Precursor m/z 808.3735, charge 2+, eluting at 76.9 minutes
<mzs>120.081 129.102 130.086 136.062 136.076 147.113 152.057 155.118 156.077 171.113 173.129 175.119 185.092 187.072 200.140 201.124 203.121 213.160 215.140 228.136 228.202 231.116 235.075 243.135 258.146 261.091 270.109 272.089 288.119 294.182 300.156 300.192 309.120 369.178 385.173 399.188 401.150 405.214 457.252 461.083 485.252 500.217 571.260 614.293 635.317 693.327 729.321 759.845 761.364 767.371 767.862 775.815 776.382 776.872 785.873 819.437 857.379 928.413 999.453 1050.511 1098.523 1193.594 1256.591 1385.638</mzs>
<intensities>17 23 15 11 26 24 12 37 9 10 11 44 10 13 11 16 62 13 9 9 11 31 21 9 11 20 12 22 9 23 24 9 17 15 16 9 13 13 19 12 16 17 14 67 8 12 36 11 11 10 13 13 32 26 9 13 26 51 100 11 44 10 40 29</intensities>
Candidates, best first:
* VMEGTVAAQDEFYR (confidence 99%)
Mods: none | Molecular formula: C70H106N18O24S | Theoretical neutral mass: 1614.7348 Da | Bonds covered: 10 of 13 | From protein: Tyrosine-protein kinase CSK (CSK, P41240) | Position in protein: 172-185 | Species: Homo sapiens | Measured neutral mass: 1614.732 Da
Identified fragments: 120.08 (immonium F); 136.08 (immonium Y); 171.11 (internal VA); 173.13 (internal TV-CO); 175.12 (y1); 187.07 (internal EG); 201.12 (internal TV); 203.12 (a2); 231.12 (b2); 258.15 (internal GTV); 261.09 (internal ME); 270.11 (internal EGT-H2O); 288.12 (internal EGT); 485.25 (y3); 500.22 (b5-H2O); 614.29 (y4); 693.33 (y12++); 729.32 (y5); 857.38 (y6); 928.41 (y7); 999.45 (y8); 1098.52 (y9); 1256.59 (y11); 1385.64 (y12)

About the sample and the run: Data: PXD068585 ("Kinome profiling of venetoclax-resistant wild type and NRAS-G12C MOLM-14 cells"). Taxonomy: Homo sapiens. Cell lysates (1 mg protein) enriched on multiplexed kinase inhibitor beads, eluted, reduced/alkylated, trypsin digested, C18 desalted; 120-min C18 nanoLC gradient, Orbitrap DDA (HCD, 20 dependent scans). Experimental condition: strain: MOLM-14; material: cells; genotype: NRAS G12C; extract: multiplexed kinase inhibitor bead enrichment. The digestion used trypsin. Recorded with HCD fragmentation (instrument: Q Exactive HF).